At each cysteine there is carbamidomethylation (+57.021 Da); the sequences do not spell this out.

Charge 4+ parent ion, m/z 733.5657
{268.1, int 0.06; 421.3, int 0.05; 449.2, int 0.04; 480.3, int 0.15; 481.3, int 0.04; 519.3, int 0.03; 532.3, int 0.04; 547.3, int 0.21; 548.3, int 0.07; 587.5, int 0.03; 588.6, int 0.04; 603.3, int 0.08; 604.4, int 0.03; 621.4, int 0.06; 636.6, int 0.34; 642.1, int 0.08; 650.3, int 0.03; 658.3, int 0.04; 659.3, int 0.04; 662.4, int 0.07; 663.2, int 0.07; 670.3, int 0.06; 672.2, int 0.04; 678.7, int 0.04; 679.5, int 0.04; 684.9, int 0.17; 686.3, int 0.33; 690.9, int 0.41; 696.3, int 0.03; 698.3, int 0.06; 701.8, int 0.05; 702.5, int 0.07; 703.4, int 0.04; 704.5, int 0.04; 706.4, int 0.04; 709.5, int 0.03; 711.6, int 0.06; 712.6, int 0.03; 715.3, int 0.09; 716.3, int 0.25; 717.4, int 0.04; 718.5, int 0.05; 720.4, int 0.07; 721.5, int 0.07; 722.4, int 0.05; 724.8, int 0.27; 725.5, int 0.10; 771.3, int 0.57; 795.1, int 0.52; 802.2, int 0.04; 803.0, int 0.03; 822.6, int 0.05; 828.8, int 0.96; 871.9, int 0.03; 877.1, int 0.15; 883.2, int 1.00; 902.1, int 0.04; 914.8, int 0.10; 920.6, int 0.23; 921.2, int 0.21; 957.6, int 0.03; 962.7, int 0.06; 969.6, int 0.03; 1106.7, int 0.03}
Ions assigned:
828.8	y21³⁺
771.3	y19³⁺
795.1	b13-H2O²⁺ or y20³⁺
920.6	y23³⁺
684.9	y17³⁺
603.3	b6-H2O
702.5	b7-H2O
720.4	b7
621.4	b6
268.1	b3-H2O
532.3	b5-H2O
449.2	b4
650.3	y6
604.4	b6-H2O 13C
957.6	y9
Peptide call: ATLYTAVCQCCYDCHAGIHGEAFAR [confident, 99%]
Modified residues: only the fixed ones | Theoretical neutral mass: 2930.2357 Da | Backbone bonds with an ion: 7 of 24 | Measured neutral mass: 2930.234 Da | Order not shown by the fragments: A1-T2, L3-Y4, T5-A6, Q9-A16, G17-H19, G20-R25

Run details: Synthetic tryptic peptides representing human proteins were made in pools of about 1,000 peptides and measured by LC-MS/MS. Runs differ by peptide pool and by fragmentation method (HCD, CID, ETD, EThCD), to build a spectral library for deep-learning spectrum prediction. Experimental condition: run type: standard; material: synthetic tryptic peptide pool. The instrument was Orbitrap Fusion ETD, and the fragmentation method was CID. Expect fragment mass errors of up to 0.5 m/z. Source: synthetic peptides.